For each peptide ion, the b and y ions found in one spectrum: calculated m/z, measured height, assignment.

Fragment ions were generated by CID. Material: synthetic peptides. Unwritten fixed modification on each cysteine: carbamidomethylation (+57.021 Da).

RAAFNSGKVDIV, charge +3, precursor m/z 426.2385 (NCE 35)
```
150.095 → 1 "b3++"
223.629 → 3 "b4++"
228.146 → 6 "b2+"
231.170 → 16 "y2+"
280.651 → 32 "b5++"
287.184 → 1 "y5++"
299.183 → 38 "b3+"
315.695 → 29 "y6++"
324.167 → 82 "b6++"
346.197 → 7 "y3+"
359.211 → 25 "y7++"
416.725 → 27 "b8++"
445.266 → 8 "y4+"
446.251 → 61 "b4+"
466.259 → 15 "b9++"
489.766 → 3 "y9++"
523.773 → 100 "b10++"
560.294 → 52 "b5+"
630.382 → 75 "y6+"
647.326 → 8 "b6+"
704.347 → 8 "b7+"
717.414 → 41 "y7+"
831.457 → 1 "y8+"
832.442 → 1 "b8+"
931.511 → 1 "b9+"
1046.538 → 1 "b10+"
```

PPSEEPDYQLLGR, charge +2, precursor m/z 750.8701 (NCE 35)
```
232.140 → 2 "y2+"
282.145 → 3 "b3+"
345.224 → 4 "y3+"
375.219 → 1 "y6++"
411.187 → 11 "b4+"
432.732 → 1 "y7++"
458.309 → 6 "y4+"
481.259 → 3 "y8++"
540.230 → 30 "b5+"
545.780 → 1 "y9++"
586.367 → 4 "y5+"
610.301 → 1 "y10++"
637.283 → 1 "b6+"
702.344 → 46 "y12++"
752.310 → 1 "b7+"
864.457 → 4 "y7+"
915.373 → 1 "b8+"
961.510 → 100 "y8+"
1043.432 → 4 "b9+"
1090.553 → 20 "y9+"
1156.516 → 4 "b10+"
1219.595 → 8 "y10+"
1269.600 → 3 "b11+"
1306.627 → 17 "y11+"
1326.621 → 1 "b12+"
1403.680 → 10 "y12+"
```

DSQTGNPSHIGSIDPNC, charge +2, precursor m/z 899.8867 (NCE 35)
```
293.091 → 6 "y2+"
331.125 → 1 "b3+"
390.144 → 53 "y3+"
432.173 → 4 "b4+"
489.194 → 2 "b5+"
505.171 → 58 "y4+"
519.236 → 1 "b10++"
547.747 → 1 "b11++"
550.245 → 2 "y10++"
591.263 → 1 "b12++"
598.772 → 1 "y11++"
603.237 → 8 "b6+"
618.255 → 3 "y5+"
647.805 → 1 "b13++"
655.793 → 1 "y12++"
684.304 → 1 "y13++"
700.290 → 1 "b7+"
705.287 → 9 "y6+"
705.318 → 9 "b14++"
753.845 → 2 "b15++"
762.309 → 13 "y7+"
787.322 → 3 "b8+"
798.857 → 7 "y15++"
810.866 → 15 "b16++"
842.373 → 3 "y16++"
875.393 → 9 "y8+"
924.381 → 9 "b9+"
1012.452 → 7 "y9+"
1037.465 → 19 "b10+"
1094.486 → 14 "b11+"
1099.484 → 3 "y10+"
1181.518 → 7 "b12+"
1196.536 → 60 "y11+"
1294.602 → 100 "b13+"
1310.579 → 7 "y12+"
1367.601 → 10 "y13+"
1409.629 → 97 "b14+"
1468.649 → 5 "y14+"
1506.682 → 2 "b15+"
1596.707 → 1 "y15+"
1620.725 → 3 "b16+"
```

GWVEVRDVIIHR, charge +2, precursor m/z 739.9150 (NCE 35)
```
244.108 → 13 "b2+"
312.178 → 10 "y2+"
343.176 → 7 "b3+"
364.198 → 2 "b6++"
376.724 → 1 "y6++"
421.711 → 1 "b7++"
425.262 → 12 "y3+"
454.775 → 4 "y7++"
471.246 → 1 "b8++"
472.219 → 6 "b4+"
504.309 → 97 "y8++"
538.346 → 16 "y4+"
568.830 → 5 "y9++"
571.287 → 4 "b5+"
584.330 → 2 "b10++"
618.365 → 6 "y10++"
637.414 → 100 "y5+"
652.859 → 13 "b11++"
711.404 → 10 "y11++"
727.389 → 18 "b6+"
752.441 → 31 "y6+"
842.416 → 97 "b7+"
908.542 → 3 "y7+"
941.484 → 10 "b8+"
1007.611 → 2 "y8+"
1054.568 → 26 "b9+"
1136.653 → 1 "y9+"
1167.652 → 52 "b10+"
1235.722 → 1 "y10+"
1304.711 → 77 "b11+"
```

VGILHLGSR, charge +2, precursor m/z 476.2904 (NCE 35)
```
157.097 → 1 "b2+"
175.119 → 3 "y1+"
260.666 → 1 "b5++"
262.151 → 3 "y2+"
270.181 → 23 "b3+"
285.161 → 23 "y5++"
319.172 → 38 "y3+"
341.703 → 35 "y6++"
345.719 → 1 "b7++"
383.265 → 6 "b4+"
398.245 → 29 "y7++"
426.756 → 62 "y8++"
432.257 → 56 "y4+"
520.324 → 22 "b5+"
569.315 → 100 "y5+"
633.408 → 25 "b6+"
682.399 → 46 "y6+"
690.430 → 3 "b7+"
777.462 → 2 "b8+"
795.484 → 4 "y7+"
852.505 → 4 "y8+"
```

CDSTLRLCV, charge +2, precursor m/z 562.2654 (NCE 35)
```
274.155 → 2 "y4++"
276.065 → 12 "b2+"
278.117 → 5 "y2+"
330.697 → 1 "y5++"
363.097 → 4 "b3+"
367.169 → 2 "b6++"
381.221 → 1 "y6++"
391.201 → 5 "y3+"
423.711 → 3 "b7++"
464.145 → 2 "b4+"
482.250 → 10 "y8++"
503.726 → 100 "b8++"
547.302 → 12 "y4+"
577.229 → 1 "b5+"
660.386 → 6 "y5+"
733.330 → 8 "b6+"
761.434 → 4 "y6+"
846.414 → 10 "b7+"
848.466 → 9 "y7+"
963.493 → 1 "y8+"
1006.444 → 1 "b8+"
```

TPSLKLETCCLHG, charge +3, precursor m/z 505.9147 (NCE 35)
```
199.108 → 10 "b2+"
213.098 → 2 "y2+"
264.163 → 1 "b5++"
286.140 → 1 "b3+"
320.705 → 1 "b6++"
323.625 → 1 "y5++"
326.182 → 1 "y3+"
374.149 → 4 "y6++"
385.226 → 2 "b7++"
399.224 → 1 "b4+"
435.750 → 2 "b8++"
438.671 → 2 "y7++"
486.213 → 10 "y4+"
527.319 → 1 "b5+"
559.260 → 9 "y9++"
595.781 → 1 "b10++"
615.802 → 9 "y10++"
640.403 → 2 "b6+"
646.244 → 7 "y5+"
652.323 → 2 "b11++"
659.318 → 100 "y11++"
707.844 → 20 "y12++"
747.291 → 6 "y6+"
769.445 → 2 "b7+"
870.493 → 1 "b8+"
876.334 → 1 "y7+"
989.418 → 2 "y8+"
1030.524 → 1 "b9+"
1117.513 → 1 "y9+"
1190.554 → 1 "b10+"
```